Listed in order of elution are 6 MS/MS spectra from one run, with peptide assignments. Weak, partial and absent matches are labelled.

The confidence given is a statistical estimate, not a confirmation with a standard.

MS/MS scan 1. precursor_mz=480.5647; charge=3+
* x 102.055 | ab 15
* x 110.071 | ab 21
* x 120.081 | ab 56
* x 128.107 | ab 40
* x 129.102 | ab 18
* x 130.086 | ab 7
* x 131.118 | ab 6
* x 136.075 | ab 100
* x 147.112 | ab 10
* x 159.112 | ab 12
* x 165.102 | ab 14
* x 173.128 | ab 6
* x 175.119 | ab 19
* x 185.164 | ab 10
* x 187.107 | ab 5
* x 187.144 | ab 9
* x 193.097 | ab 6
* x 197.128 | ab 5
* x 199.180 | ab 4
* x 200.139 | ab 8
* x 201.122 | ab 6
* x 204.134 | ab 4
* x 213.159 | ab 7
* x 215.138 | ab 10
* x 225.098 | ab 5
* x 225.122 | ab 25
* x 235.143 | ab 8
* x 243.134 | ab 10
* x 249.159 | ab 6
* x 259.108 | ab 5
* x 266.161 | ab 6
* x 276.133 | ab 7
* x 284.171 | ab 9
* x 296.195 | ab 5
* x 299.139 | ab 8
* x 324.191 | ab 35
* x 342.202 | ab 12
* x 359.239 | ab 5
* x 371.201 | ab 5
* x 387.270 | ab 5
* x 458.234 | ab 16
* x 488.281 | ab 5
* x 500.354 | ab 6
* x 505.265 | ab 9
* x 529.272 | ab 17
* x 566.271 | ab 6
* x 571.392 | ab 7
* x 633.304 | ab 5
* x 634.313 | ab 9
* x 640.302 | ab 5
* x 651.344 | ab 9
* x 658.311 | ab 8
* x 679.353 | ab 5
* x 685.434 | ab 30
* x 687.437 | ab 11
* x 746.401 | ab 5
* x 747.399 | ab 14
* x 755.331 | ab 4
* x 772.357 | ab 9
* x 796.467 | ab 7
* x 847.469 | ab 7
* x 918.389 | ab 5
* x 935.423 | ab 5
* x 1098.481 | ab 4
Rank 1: (+42.01)-ISVYYNEASSHK
ID confidence: probable, 85%
Alternative assignments: nothing close
Cleavages seen: 10 of 11 | Source protein: Tubulin beta-3 chain (Tubb3, Q9ERD7)
Assigned peaks:
* x 102.055 | ab 15 | ion E immonium
* x 110.071 | ab 21 | ion H immonium
* x 120.081 | ab 56 | ion ?
* x 128.107 | ab 40 | ion a1
* x 129.102 | ab 18 | ion y1-H2O
* x 130.086 | ab 7 | ion y1-NH3
* x 131.118 | ab 6 | ion ?
* x 136.075 | ab 100 | ion Y immonium
* x 147.112 | ab 10 | ion y1
* x 159.112 | ab 12 | ion int. SV-CO
* x 165.102 | ab 14 | ion ?
* x 173.128 | ab 6 | ion ?
* x 175.119 | ab 19 | ion ?
* x 185.164 | ab 10 | ion ?
* x 187.107 | ab 5 | ion int. SV
* x 187.144 | ab 9 | ion ?
* x 193.097 | ab 6 | ion ?
* x 197.128 | ab 5 | ion ?
* x 199.180 | ab 4 | ion ?
* x 200.139 | ab 8 | ion ?
* x 201.122 | ab 6 | ion ?
* x 204.134 | ab 4 | ion ?
* x 213.159 | ab 7 | ion ?
* x 215.138 | ab 10 | ion a2
* x 225.098 | ab 5 | ion int. SH
* x 225.122 | ab 25 | ion b2-H2O
* x 235.143 | ab 8 | ion ?
* x 243.134 | ab 10 | ion b2
* x 249.159 | ab 6 | ion ?
* x 259.108 | ab 5 | ion ?
* x 266.161 | ab 6 | ion y2-H2O
* x 276.133 | ab 7 | ion ?
* x 284.171 | ab 9 | ion y2
* x 296.195 | ab 5 | ion ?
* x 299.139 | ab 8 | ion ?
* x 324.191 | ab 35 | ion b3-H2O
* x 342.202 | ab 12 | ion b3
* x 359.239 | ab 5 | ion ?
* x 371.201 | ab 5 | ion y3
* x 387.270 | ab 5 | ion ?
* x 458.234 | ab 16 | ion y4
* x 488.281 | ab 5 | ion ?
* x 500.354 | ab 6 | ion ?
* x 505.265 | ab 9 | ion b4
* x 529.272 | ab 17 | ion y5
* x 566.271 | ab 6 | ion ?
* x 571.392 | ab 7 | ion ?
* x 633.304 | ab 5 | ion ?
* x 634.313 | ab 9 | ion ?
* x 640.302 | ab 5 | ion y6-H2O
* x 651.344 | ab 9 | ion ?
* x 658.311 | ab 8 | ion y6
* x 679.353 | ab 5 | ion ?
* x 685.434 | ab 30 | ion ?
* x 687.437 | ab 11 | ion ?
* x 746.401 | ab 5 | ion ?
* x 747.399 | ab 14 | ion ?
* x 755.331 | ab 4 | ion y7-NH3
* x 772.357 | ab 9 | ion y7
* x 796.467 | ab 7 | ion ?
* x 847.469 | ab 7 | ion ?
* x 918.389 | ab 5 | ion y8-NH3
* x 935.423 | ab 5 | ion y8
* x 1098.481 | ab 4 | ion y9

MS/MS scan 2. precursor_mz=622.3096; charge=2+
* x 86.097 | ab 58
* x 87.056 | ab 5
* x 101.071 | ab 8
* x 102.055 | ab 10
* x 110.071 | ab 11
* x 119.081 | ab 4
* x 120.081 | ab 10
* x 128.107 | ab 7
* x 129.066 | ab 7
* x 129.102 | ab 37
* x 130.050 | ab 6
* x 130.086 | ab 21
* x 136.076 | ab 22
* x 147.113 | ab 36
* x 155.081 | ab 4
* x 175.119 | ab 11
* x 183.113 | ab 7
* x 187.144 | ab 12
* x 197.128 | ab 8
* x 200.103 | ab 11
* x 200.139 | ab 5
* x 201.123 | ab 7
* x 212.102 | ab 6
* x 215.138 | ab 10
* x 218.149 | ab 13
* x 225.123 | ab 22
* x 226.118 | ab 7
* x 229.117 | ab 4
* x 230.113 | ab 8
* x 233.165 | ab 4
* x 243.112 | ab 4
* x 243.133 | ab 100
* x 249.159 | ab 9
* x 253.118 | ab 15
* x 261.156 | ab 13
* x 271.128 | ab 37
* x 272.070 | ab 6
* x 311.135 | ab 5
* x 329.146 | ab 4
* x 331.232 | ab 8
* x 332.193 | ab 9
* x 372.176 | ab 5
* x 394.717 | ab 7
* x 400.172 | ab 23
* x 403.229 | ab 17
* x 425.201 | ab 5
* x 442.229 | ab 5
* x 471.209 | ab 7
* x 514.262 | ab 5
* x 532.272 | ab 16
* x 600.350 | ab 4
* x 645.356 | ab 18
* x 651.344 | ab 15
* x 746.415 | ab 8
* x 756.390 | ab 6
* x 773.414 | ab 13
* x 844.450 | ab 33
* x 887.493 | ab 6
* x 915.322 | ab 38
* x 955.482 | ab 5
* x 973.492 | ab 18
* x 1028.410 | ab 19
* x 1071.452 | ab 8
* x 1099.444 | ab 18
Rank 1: (+42.01)-DLEAQIEAANK
ID confidence: likely, 80%
Alternative assignments: nothing close
Assigned peaks:
* x 86.097 | ab 58 | ion L/I immonium
* x 87.056 | ab 5 | ion N immonium
* x 101.071 | ab 8 | ion Q immonium
* x 102.055 | ab 10 | ion E immonium
* x 110.071 | ab 11 | ion ?
* x 119.081 | ab 4 | ion ?
* x 120.081 | ab 10 | ion ?
* x 128.107 | ab 7 | ion ?
* x 129.066 | ab 7 | ion ?
* x 129.102 | ab 37 | ion y1-H2O
* x 130.050 | ab 6 | ion a1
* x 130.086 | ab 21 | ion y1-NH3
* x 136.076 | ab 22 | ion ?
* x 147.113 | ab 36 | ion y1
* x 155.081 | ab 4 | ion ?
* x 175.119 | ab 11 | ion ?
* x 183.113 | ab 7 | ion ?
* x 187.144 | ab 12 | ion ?
* x 197.128 | ab 8 | ion ?
* x 200.103 | ab 11 | ion int. AQ
* x 200.139 | ab 5 | ion ?
* x 201.123 | ab 7 | ion ?
* x 212.102 | ab 6 | ion ?
* x 215.138 | ab 10 | ion ?
* x 218.149 | ab 13 | ion ?
* x 225.123 | ab 22 | ion ?
* x 226.118 | ab 7 | ion ?
* x 229.117 | ab 4 | ion ?
* x 230.113 | ab 8 | ion ?
* x 233.165 | ab 4 | ion ?
* x 243.112 | ab 4 | ion ?
* x 243.133 | ab 100 | ion a2
* x 249.159 | ab 9 | ion ?
* x 253.118 | ab 15 | ion b2-H2O
* x 261.156 | ab 13 | ion y2
* x 271.128 | ab 37 | ion b2
* x 272.070 | ab 6 | ion ?
* x 311.135 | ab 5 | ion int. EAQ-H2O
* x 329.146 | ab 4 | ion int. EAQ
* x 331.232 | ab 8 | ion ?
* x 332.193 | ab 9 | ion y3
* x 372.176 | ab 5 | ion a3
* x 394.717 | ab 7 | ion ?
* x 400.172 | ab 23 | ion b3
* x 403.229 | ab 17 | ion y4
* x 425.201 | ab 5 | ion ?
* x 442.229 | ab 5 | ion int. LEAQ
* x 471.209 | ab 7 | ion b4
* x 514.262 | ab 5 | ion y5-H2O
* x 532.272 | ab 16 | ion y5
* x 600.350 | ab 4 | ion ?
* x 645.356 | ab 18 | ion y6
* x 651.344 | ab 15 | ion ?
* x 746.415 | ab 8 | ion ?
* x 756.390 | ab 6 | ion y7-NH3
* x 773.414 | ab 13 | ion y7
* x 844.450 | ab 33 | ion y8
* x 887.493 | ab 6 | ion ?
* x 915.322 | ab 38 | ion ?
* x 955.482 | ab 5 | ion y9-H2O
* x 973.492 | ab 18 | ion y9
* x 1028.410 | ab 19 | ion ?
* x 1071.452 | ab 8 | ion ?
* x 1099.444 | ab 18 | ion ?

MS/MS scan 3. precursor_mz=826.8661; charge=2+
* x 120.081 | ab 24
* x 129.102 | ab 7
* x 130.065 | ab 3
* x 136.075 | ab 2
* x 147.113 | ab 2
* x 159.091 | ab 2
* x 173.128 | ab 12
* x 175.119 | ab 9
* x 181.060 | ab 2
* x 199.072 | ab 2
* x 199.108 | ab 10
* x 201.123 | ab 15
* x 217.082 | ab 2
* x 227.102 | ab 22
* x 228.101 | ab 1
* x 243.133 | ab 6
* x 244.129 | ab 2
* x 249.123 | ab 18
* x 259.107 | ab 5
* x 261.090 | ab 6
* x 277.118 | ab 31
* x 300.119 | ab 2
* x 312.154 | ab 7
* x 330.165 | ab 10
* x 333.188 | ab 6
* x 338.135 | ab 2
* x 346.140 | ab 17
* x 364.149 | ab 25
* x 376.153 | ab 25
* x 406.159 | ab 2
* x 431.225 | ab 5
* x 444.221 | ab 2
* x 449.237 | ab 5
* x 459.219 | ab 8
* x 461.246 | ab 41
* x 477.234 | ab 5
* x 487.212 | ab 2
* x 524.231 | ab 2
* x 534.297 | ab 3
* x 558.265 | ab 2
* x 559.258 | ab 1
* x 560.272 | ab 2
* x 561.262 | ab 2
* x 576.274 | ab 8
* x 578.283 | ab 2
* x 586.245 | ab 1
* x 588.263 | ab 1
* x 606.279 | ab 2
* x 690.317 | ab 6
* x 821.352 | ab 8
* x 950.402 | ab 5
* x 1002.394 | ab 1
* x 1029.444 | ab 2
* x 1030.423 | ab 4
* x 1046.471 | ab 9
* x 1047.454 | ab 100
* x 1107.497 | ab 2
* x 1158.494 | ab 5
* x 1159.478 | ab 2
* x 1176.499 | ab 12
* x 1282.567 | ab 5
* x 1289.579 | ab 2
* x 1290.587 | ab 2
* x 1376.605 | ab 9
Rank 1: FESLEPEMNN(+0.98)QASR
ID confidence: probable, 90%
Alternative assignments: FESLEPEMNNQ(+0.98)ASR - unlikely, 5%
These differ only in where the modification sits.
Cleavages seen: 11 of 13 | Source protein: Spectrin beta chain, non-erythrocytic 1 (Sptbn1, Q62261)
Assigned peaks (best match):
* x 120.081 | ab 24 | ion F immonium
* x 129.102 | ab 7 | ion ?
* x 130.065 | ab 3 | ion ?
* x 136.075 | ab 2 | ion ?
* x 147.113 | ab 2 | ion ?
* x 159.091 | ab 2 | ion ?
* x 173.128 | ab 12 | ion int. SL-CO
* x 175.119 | ab 9 | ion y1
* x 181.060 | ab 2 | ion ?
* x 199.072 | ab 2 | ion int. ES-H2O
* x 199.108 | ab 10 | ion int. EP-CO
* x 201.123 | ab 15 | ion int. SL
* x 217.082 | ab 2 | ion int. ES
* x 227.102 | ab 22 | ion int. EP
* x 228.101 | ab 1 | ion ?
* x 243.133 | ab 6 | ion int. LE
* x 244.129 | ab 2 | ion ?
* x 249.123 | ab 18 | ion a2
* x 259.107 | ab 5 | ion b2-H2O
* x 261.090 | ab 6 | ion int. EM
* x 277.118 | ab 31 | ion b2
* x 300.119 | ab 2 | ion ?
* x 312.154 | ab 7 | ion int. ESL-H2O
* x 330.165 | ab 10 | ion int. ESL
* x 333.188 | ab 6 | ion y3
* x 338.135 | ab 2 | ion ?
* x 346.140 | ab 17 | ion b3-H2O
* x 364.149 | ab 25 | ion b3
* x 376.153 | ab 25 | ion ?
* x 406.159 | ab 2 | ion ?
* x 431.225 | ab 5 | ion ?
* x 444.221 | ab 2 | ion y4-NH3
* x 449.237 | ab 5 | ion a4
* x 459.219 | ab 8 | ion b4-H2O
* x 461.246 | ab 41 | ion y4
* x 477.234 | ab 5 | ion b4
* x 487.212 | ab 2 | ion ?
* x 524.231 | ab 2 | ion y9^2
* x 534.297 | ab 3 | ion ?
* x 558.265 | ab 2 | ion y5-H2O
* x 559.258 | ab 1 | ion ?
* x 560.272 | ab 2 | ion ?
* x 561.262 | ab 2 | ion ?
* x 576.274 | ab 8 | ion y5
* x 578.283 | ab 2 | ion a5
* x 586.245 | ab 1 | ion ?
* x 588.263 | ab 1 | ion b5-H2O
* x 606.279 | ab 2 | ion b5
* x 690.317 | ab 6 | ion y6
* x 821.352 | ab 8 | ion y7
* x 950.402 | ab 5 | ion y8
* x 1002.394 | ab 1 | ion ?
* x 1029.444 | ab 2 | ion y9-H2O
* x 1030.423 | ab 4 | ion y9-NH3
* x 1046.471 | ab 9 | ion ?
* x 1047.454 | ab 100 | ion y9
* x 1107.497 | ab 2 | ion ?
* x 1158.494 | ab 5 | ion y10-H2O
* x 1159.478 | ab 2 | ion y10-NH3
* x 1176.499 | ab 12 | ion y10
* x 1282.567 | ab 5 | ion ?
* x 1289.579 | ab 2 | ion y11
* x 1290.587 | ab 2 | ion y11 13C
* x 1376.605 | ab 9 | ion y12

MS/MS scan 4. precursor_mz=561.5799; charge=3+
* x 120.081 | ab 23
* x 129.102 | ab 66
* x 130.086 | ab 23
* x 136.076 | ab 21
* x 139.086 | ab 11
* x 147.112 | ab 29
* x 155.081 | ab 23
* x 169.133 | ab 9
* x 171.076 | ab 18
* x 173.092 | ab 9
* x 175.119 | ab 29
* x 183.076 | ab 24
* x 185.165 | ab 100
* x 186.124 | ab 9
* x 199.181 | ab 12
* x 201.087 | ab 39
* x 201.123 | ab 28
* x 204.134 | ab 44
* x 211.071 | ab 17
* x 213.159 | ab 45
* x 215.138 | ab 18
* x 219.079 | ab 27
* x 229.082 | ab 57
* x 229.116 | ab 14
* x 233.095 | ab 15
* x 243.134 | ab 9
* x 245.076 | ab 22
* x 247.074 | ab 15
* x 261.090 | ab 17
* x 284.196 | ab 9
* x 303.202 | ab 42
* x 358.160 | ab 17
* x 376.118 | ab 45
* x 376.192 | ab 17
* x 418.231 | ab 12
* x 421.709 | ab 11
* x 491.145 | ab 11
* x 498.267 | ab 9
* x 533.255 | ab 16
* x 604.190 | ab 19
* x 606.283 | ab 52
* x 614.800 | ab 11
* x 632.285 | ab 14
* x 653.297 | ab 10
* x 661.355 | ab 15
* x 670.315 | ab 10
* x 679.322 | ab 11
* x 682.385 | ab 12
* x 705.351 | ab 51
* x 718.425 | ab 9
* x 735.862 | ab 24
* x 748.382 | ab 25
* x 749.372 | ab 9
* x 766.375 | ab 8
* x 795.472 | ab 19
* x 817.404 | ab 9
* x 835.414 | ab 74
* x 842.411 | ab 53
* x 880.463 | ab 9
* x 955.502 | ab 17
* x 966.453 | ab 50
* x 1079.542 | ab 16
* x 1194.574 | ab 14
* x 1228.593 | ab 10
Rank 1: (+42.01)-ADMEDLMSSKDDVGK
ID confidence: likely, 80%
Alternative assignments: nothing close
Assigned peaks:
* x 120.081 | ab 23 | ion ?
* x 129.102 | ab 66 | ion y1-H2O
* x 130.086 | ab 23 | ion y1-NH3
* x 136.076 | ab 21 | ion ?
* x 139.086 | ab 11 | ion ?
* x 147.112 | ab 29 | ion y1
* x 155.081 | ab 23 | ion ?
* x 169.133 | ab 9 | ion ?
* x 171.076 | ab 18 | ion ?
* x 173.092 | ab 9 | ion ?
* x 175.119 | ab 29 | ion ?
* x 183.076 | ab 24 | ion ?
* x 185.165 | ab 100 | ion ?
* x 186.124 | ab 9 | ion y2-H2O
* x 199.181 | ab 12 | ion ?
* x 201.087 | ab 39 | ion a2
* x 201.123 | ab 28 | ion ?
* x 204.134 | ab 44 | ion y2
* x 211.071 | ab 17 | ion b2-H2O
* x 213.159 | ab 45 | ion ?
* x 215.138 | ab 18 | ion ?
* x 219.079 | ab 27 | ion ?
* x 229.082 | ab 57 | ion b2
* x 229.116 | ab 14 | ion ?
* x 233.095 | ab 15 | ion ?
* x 243.134 | ab 9 | ion ?
* x 245.076 | ab 22 | ion ?
* x 247.074 | ab 15 | ion ?
* x 261.090 | ab 17 | ion ?
* x 284.196 | ab 9 | ion ?
* x 303.202 | ab 42 | ion y3
* x 358.160 | ab 17 | ion int. EDL
* x 376.118 | ab 45 | ion int. DME
* x 376.192 | ab 17 | ion ?
* x 418.231 | ab 12 | ion y4
* x 421.709 | ab 11 | ion ?
* x 491.145 | ab 11 | ion int. DMED
* x 498.267 | ab 9 | ion ?
* x 533.255 | ab 16 | ion y5
* x 604.190 | ab 19 | ion b5
* x 606.283 | ab 52 | ion ?
* x 614.800 | ab 11 | ion ?
* x 632.285 | ab 14 | ion ?
* x 653.297 | ab 10 | ion y12-H2O^2
* x 661.355 | ab 15 | ion y6
* x 670.315 | ab 10 | ion ?
* x 679.322 | ab 11 | ion ?
* x 682.385 | ab 12 | ion ?
* x 705.351 | ab 51 | ion ?
* x 718.425 | ab 9 | ion ?
* x 735.862 | ab 24 | ion ?
* x 748.382 | ab 25 | ion y7
* x 749.372 | ab 9 | ion ?
* x 766.375 | ab 8 | ion ?
* x 795.472 | ab 19 | ion ?
* x 817.404 | ab 9 | ion y8-H2O
* x 835.414 | ab 74 | ion y8
* x 842.411 | ab 53 | ion ?
* x 880.463 | ab 9 | ion ?
* x 955.502 | ab 17 | ion ?
* x 966.453 | ab 50 | ion y9
* x 1079.542 | ab 16 | ion y10
* x 1194.574 | ab 14 | ion y11
* x 1228.593 | ab 10 | ion ?

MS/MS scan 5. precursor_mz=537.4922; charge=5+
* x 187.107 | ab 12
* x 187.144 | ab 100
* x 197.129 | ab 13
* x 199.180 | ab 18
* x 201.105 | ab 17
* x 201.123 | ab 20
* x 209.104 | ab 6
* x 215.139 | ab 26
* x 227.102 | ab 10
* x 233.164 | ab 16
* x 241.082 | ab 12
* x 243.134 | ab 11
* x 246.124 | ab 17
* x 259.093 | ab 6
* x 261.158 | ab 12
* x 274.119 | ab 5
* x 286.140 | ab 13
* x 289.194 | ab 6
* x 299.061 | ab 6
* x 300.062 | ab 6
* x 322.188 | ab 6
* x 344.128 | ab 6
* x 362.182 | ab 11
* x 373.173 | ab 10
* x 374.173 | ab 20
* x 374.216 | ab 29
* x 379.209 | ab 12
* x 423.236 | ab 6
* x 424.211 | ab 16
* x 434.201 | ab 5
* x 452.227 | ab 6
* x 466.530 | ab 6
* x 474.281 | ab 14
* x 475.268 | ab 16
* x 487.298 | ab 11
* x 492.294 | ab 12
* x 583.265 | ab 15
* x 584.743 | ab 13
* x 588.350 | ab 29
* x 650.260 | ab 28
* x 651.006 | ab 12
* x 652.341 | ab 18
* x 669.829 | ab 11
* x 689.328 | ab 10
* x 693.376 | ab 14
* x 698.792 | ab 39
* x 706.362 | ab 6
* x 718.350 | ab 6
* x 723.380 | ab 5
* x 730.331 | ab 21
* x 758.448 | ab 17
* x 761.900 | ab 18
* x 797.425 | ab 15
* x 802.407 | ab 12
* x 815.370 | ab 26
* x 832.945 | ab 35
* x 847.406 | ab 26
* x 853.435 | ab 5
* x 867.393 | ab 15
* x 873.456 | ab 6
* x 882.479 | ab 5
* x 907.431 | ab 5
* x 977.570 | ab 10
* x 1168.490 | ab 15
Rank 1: (+42.01)-KHALLEADVAAHQDRIDGITIQAR
ID confidence: unlikely, 30%
Alternative assignments: nothing close
Assigned peaks:
* x 187.107 | ab 12 | ion ?
* x 187.144 | ab 100 | ion ?
* x 197.129 | ab 13 | ion ?
* x 199.180 | ab 18 | ion ?
* x 201.105 | ab 17 | ion ?
* x 201.123 | ab 20 | ion ?
* x 209.104 | ab 6 | ion ?
* x 215.139 | ab 26 | ion ?
* x 227.102 | ab 10 | ion ?
* x 233.164 | ab 16 | ion ?
* x 241.082 | ab 12 | ion ?
* x 243.134 | ab 11 | ion ?
* x 246.124 | ab 17 | ion ?
* x 259.093 | ab 6 | ion ?
* x 261.158 | ab 12 | ion ?
* x 274.119 | ab 5 | ion ?
* x 286.140 | ab 13 | ion int. ADV
* x 289.194 | ab 6 | ion ?
* x 299.061 | ab 6 | ion ?
* x 300.062 | ab 6 | ion ?
* x 322.188 | ab 6 | ion int. HAL
* x 344.128 | ab 6 | ion ?
* x 362.182 | ab 11 | ion b3-NH3
* x 373.173 | ab 10 | ion ?
* x 374.173 | ab 20 | ion ?
* x 374.216 | ab 29 | ion y3
* x 379.209 | ab 12 | ion b3
* x 423.236 | ab 6 | ion ?
* x 424.211 | ab 16 | ion ?
* x 434.201 | ab 5 | ion ?
* x 452.227 | ab 6 | ion b8-NH3^2
* x 466.530 | ab 6 | ion ?
* x 474.281 | ab 14 | ion b4-H2O
* x 475.268 | ab 16 | ion b4-NH3
* x 487.298 | ab 11 | ion y4
* x 492.294 | ab 12 | ion b4
* x 583.265 | ab 15 | ion ?
* x 584.743 | ab 13 | ion ?
* x 588.350 | ab 29 | ion y5
* x 650.260 | ab 28 | ion ?
* x 651.006 | ab 12 | ion ?
* x 652.341 | ab 18 | ion ?
* x 669.829 | ab 11 | ion ?
* x 689.328 | ab 10 | ion ?
* x 693.376 | ab 14 | ion y12^2
* x 698.792 | ab 39 | ion ?
* x 706.362 | ab 6 | ion ?
* x 718.350 | ab 6 | ion ?
* x 723.380 | ab 5 | ion ?
* x 730.331 | ab 21 | ion ?
* x 758.448 | ab 17 | ion y7
* x 761.900 | ab 18 | ion y13^2
* x 797.425 | ab 15 | ion y14^2
* x 802.407 | ab 12 | ion ?
* x 815.370 | ab 26 | ion ?
* x 832.945 | ab 35 | ion y15^2
* x 847.406 | ab 26 | ion ?
* x 853.435 | ab 5 | ion ?
* x 867.393 | ab 15 | ion ?
* x 873.456 | ab 6 | ion ?
* x 882.479 | ab 5 | ion y16^2
* x 907.431 | ab 5 | ion ?
* x 977.570 | ab 10 | ion ?
* x 1168.490 | ab 15 | ion ?

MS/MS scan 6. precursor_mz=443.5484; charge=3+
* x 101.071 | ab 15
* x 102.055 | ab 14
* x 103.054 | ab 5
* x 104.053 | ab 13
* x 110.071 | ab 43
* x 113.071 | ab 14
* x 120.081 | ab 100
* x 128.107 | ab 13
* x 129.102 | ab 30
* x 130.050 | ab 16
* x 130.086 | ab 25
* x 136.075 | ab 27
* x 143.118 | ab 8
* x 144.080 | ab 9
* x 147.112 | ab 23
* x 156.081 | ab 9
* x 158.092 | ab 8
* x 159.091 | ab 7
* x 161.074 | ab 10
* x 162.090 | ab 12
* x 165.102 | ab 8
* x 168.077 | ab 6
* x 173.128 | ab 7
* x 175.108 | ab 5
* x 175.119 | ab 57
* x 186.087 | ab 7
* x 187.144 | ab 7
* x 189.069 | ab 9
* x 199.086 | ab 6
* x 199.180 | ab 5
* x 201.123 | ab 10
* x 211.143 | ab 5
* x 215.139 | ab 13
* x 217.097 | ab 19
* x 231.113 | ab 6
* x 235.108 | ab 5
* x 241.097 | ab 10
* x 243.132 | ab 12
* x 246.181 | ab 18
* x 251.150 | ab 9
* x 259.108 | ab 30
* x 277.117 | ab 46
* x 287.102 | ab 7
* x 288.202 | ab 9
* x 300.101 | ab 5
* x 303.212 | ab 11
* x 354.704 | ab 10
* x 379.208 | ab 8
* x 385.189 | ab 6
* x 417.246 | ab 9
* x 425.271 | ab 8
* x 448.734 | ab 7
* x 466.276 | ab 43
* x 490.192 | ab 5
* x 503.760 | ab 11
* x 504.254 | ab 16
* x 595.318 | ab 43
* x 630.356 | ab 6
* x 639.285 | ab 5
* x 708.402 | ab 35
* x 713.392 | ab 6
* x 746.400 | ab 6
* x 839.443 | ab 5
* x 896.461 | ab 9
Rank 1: (+42.01)-DFQGMLEYKR
ID confidence: probable, 85%
Alternative assignments: nothing close
Cleavages seen: 7 of 9 | Source protein: Unconventional myosin-Va (Myo5a, Q99104)
Assigned peaks:
* x 101.071 | ab 15 | ion Q immonium
* x 102.055 | ab 14 | ion E immonium
* x 103.054 | ab 5 | ion ?
* x 104.053 | ab 13 | ion M immonium
* x 110.071 | ab 43 | ion ?
* x 113.071 | ab 14 | ion ?
* x 120.081 | ab 100 | ion F immonium
* x 128.107 | ab 13 | ion ?
* x 129.102 | ab 30 | ion ?
* x 130.050 | ab 16 | ion a1
* x 130.086 | ab 25 | ion ?
* x 136.075 | ab 27 | ion Y immonium
* x 143.118 | ab 8 | ion ?
* x 144.080 | ab 9 | ion ?
* x 147.112 | ab 23 | ion ?
* x 156.081 | ab 9 | ion ?
* x 158.092 | ab 8 | ion y1-NH3
* x 159.091 | ab 7 | ion ?
* x 161.074 | ab 10 | ion int. GM-CO
* x 162.090 | ab 12 | ion ?
* x 165.102 | ab 8 | ion ?
* x 168.077 | ab 6 | ion ?
* x 173.128 | ab 7 | ion ?
* x 175.108 | ab 5 | ion ?
* x 175.119 | ab 57 | ion y1
* x 186.087 | ab 7 | ion int. QG
* x 187.144 | ab 7 | ion ?
* x 189.069 | ab 9 | ion int. GM
* x 199.086 | ab 6 | ion ?
* x 199.180 | ab 5 | ion ?
* x 201.123 | ab 10 | ion ?
* x 211.143 | ab 5 | ion ?
* x 215.139 | ab 13 | ion int. LE-CO
* x 217.097 | ab 19 | ion ?
* x 231.113 | ab 6 | ion ?
* x 235.108 | ab 5 | ion ?
* x 241.097 | ab 10 | ion ?
* x 243.132 | ab 12 | ion int. LE
* x 246.181 | ab 18 | ion ?
* x 251.150 | ab 9 | ion ?
* x 259.108 | ab 30 | ion ?
* x 277.117 | ab 46 | ion a2
* x 287.102 | ab 7 | ion b2-H2O
* x 288.202 | ab 9 | ion ?
* x 300.101 | ab 5 | ion ?
* x 303.212 | ab 11 | ion y2
* x 354.704 | ab 10 | ion y5^2
* x 379.208 | ab 8 | ion ?
* x 385.189 | ab 6 | ion ?
* x 417.246 | ab 9 | ion ?
* x 425.271 | ab 8 | ion ?
* x 448.734 | ab 7 | ion y7^2
* x 466.276 | ab 43 | ion y3
* x 490.192 | ab 5 | ion b4
* x 503.760 | ab 11 | ion y8-H2O^2
* x 504.254 | ab 16 | ion y8-NH3^2
* x 595.318 | ab 43 | ion y4
* x 630.356 | ab 6 | ion ?
* x 639.285 | ab 5 | ion ?
* x 708.402 | ab 35 | ion y5
* x 713.392 | ab 6 | ion ?
* x 746.400 | ab 6 | ion ?
* x 839.443 | ab 5 | ion y6
* x 896.461 | ab 9 | ion y7

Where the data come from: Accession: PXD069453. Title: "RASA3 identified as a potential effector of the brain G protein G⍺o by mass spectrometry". Derived from Mus musculus. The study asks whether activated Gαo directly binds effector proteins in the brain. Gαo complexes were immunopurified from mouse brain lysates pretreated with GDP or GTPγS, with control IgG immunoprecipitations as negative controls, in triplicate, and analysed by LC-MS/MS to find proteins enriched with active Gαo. Experimental condition: material: whole brain lysate immunoprecipitate; treatment: anti-Gαo IP, GTPγS; dose: 100 µM nucleotide; extract: gel plug in-gel tryptic digest. Peptides were generated by digestion with trypsin. Recorded on Q Exactive Plus.